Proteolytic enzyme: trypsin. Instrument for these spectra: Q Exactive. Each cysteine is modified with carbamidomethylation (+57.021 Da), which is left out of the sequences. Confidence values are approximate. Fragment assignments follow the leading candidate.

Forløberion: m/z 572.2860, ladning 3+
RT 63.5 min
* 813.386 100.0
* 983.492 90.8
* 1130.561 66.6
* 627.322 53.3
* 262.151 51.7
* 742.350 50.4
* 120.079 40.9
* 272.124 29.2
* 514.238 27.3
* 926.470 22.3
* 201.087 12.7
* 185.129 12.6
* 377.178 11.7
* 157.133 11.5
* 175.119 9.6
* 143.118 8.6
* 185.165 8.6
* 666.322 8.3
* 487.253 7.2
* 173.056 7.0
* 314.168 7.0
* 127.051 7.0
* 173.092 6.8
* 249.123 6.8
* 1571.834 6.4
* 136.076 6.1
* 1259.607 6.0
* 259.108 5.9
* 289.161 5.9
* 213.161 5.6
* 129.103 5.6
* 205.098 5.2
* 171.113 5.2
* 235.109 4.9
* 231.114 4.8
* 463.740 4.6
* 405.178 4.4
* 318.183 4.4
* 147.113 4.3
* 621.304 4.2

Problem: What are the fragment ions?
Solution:
120.079  F immonium
143.118  int GL-CO
157.133  int LA-CO
171.113  int GL
173.056  b2
173.092  int AE-CO
175.119  y1
185.129  int LA
185.165  int VL-CO
201.087  int AE
205.098  int FG
213.161  int VL
262.151  y2
272.124  b3
314.168  y5 2+
318.183  int FGL
377.178  y3
405.178  int AEFG
463.740  y8 2+
514.238  y4
621.304  y11-H2O 2+
627.322  y5
742.350  y6
813.386  y7
926.470  y8
983.492  y9
1130.561  y10
1259.607  y11

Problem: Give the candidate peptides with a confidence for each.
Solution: GDVLAEFGLADLHDSR (confidence 0.99)

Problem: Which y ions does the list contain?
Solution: y1, y2, y3, y4, y5, y6, y7, y8, y9, y10 and y11.